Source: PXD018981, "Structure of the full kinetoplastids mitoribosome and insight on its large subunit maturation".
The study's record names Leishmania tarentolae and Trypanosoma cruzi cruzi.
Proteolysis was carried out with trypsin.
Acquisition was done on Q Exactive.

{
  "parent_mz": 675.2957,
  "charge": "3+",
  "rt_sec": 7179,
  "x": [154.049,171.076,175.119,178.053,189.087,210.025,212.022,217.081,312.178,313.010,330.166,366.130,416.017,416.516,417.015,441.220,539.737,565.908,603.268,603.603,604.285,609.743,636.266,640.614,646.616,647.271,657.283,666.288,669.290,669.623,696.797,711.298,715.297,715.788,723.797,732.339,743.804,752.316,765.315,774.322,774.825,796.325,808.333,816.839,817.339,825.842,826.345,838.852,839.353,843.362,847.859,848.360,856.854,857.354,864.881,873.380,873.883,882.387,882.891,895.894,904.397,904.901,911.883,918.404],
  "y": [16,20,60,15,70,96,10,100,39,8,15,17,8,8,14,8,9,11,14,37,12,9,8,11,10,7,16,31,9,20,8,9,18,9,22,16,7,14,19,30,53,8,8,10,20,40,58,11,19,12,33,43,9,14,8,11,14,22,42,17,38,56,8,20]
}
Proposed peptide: no reliable match
Observed mass: 2022.865 Da